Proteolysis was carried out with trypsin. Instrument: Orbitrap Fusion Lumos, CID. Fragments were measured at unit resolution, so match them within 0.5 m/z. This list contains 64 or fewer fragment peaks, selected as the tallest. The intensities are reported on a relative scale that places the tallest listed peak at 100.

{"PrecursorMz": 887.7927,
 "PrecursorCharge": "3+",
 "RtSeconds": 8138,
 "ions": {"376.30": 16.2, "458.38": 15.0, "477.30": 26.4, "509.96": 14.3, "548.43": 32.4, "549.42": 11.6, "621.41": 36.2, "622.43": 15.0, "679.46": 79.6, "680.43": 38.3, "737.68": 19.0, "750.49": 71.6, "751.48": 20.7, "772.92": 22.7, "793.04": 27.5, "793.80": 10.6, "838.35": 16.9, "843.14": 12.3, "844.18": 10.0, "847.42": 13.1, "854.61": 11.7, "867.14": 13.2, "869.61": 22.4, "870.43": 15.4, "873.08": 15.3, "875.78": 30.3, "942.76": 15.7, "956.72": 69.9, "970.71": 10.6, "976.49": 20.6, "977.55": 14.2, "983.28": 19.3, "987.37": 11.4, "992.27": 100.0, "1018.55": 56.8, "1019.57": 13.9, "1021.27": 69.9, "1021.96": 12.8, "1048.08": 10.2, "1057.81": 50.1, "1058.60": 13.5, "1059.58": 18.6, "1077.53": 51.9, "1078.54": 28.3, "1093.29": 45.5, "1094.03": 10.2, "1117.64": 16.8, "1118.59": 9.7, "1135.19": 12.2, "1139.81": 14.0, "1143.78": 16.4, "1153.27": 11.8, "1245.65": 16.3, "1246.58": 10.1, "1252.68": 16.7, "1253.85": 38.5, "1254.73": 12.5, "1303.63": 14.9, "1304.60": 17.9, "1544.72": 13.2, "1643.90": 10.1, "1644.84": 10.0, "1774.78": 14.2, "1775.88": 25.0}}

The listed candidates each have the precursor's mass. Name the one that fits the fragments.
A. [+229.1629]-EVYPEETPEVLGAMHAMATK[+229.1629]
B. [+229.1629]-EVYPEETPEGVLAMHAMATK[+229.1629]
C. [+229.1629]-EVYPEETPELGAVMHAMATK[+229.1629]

Answer: C
Ion types: b and y; matched: 23 for A, 23 for B and 26 for C.

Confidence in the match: confident, 99%
Fragment annotation: 992.27 b16^2, 679.46 y4, 750.49 y5, 1021.27 y17^2, 956.72 b15^2, 1018.55 y7, 1077.53 b7, 1057.81 b17^2, 1093.29 b18^2, 680.43 y4 isotope, 621.41 b3, 548.43 y3, 1078.54 b7 isotope, 793.04 y13^2, 477.30 y2, 772.92 b12^2, 869.61 y6-H2O, 751.48 y5 isotope, 976.49 b6, 737.68 b11^2, 1059.58 b7-H2O, 1117.64 y8, 1143.78 b19^2, 1245.65 y10, 376.30 y1, 870.43 y6-H2O isotope, 458.38 b2, 622.43 b3 isotope, 1303.63 b9, 509.96 y7^2, 977.55 b6 isotope, 1774.78 b14, 1019.57 y7 isotope, 1544.72 b12, 847.42 b5, 549.42 y3 isotope, 1246.58 y10 isotope, 1643.90 b13, 1644.84 b13 isotope, 1118.59 y8 isotope